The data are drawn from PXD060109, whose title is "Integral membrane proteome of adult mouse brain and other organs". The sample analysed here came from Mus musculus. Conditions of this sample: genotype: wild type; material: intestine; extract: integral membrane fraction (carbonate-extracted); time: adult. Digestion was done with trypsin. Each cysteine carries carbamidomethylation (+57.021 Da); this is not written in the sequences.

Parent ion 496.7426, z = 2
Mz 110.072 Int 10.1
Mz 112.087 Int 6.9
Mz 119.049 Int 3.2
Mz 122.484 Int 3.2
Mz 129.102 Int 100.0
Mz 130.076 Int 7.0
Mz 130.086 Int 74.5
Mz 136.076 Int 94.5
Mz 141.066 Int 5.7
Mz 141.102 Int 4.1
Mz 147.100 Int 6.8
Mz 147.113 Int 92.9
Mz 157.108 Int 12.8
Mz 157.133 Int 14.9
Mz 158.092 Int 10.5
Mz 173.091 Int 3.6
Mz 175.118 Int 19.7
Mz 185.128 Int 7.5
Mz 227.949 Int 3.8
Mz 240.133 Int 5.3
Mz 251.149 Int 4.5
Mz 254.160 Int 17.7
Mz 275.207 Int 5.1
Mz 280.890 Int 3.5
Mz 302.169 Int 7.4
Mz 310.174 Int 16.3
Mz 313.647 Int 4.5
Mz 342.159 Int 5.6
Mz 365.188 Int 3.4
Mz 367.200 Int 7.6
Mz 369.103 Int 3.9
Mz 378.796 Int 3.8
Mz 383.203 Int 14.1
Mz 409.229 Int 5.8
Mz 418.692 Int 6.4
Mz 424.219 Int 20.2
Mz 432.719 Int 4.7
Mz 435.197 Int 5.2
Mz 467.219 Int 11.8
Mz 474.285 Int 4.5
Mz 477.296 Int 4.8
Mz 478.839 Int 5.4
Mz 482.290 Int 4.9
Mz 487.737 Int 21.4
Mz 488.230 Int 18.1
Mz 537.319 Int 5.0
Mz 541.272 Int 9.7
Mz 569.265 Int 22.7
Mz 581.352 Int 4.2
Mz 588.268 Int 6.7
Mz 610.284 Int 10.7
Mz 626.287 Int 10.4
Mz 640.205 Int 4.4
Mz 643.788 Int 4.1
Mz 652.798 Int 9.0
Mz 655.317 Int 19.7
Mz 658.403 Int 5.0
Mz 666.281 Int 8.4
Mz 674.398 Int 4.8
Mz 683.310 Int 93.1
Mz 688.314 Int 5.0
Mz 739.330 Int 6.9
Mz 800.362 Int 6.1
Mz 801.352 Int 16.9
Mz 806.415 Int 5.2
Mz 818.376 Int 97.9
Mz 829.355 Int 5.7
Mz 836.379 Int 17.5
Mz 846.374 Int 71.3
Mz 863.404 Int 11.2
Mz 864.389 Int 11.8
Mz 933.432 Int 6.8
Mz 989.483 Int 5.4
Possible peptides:
1. RPEGEGGYK, confident, 99%
Modifications: none
Molecular formula: C42H65N13O15
Theoretical neutral mass: 991.4723 Da
Intensity explained: 74%
Backbone bonds with an ion: 7 of 8
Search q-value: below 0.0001
Protein: Cadherin-related family member 5 (Cdhr5, Q8VHF2)
Location: 766-774
Fragment annotation:
112.09,Imm-R-NH3
129.10,y1-H2O
130.09,y1-NH3
136.08,Imm-Y
147.11,y1
254.16,b2
310.17,y2
313.65,b6²⁺
342.16,b7²⁺
365.19,b3-H2O
367.20,y3
383.20,b3
418.69,y8²⁺
424.22,y4
487.74,prec-H2O²⁺
488.23,prec-NH3²⁺
541.27,a5
569.27,b5
610.28,y6
626.29,b6
655.32,a7
666.28,b7-NH3
683.31,b7
739.33,y7
818.38,y8-H2O
829.36,b8-NH3
836.38,y8
846.37,b8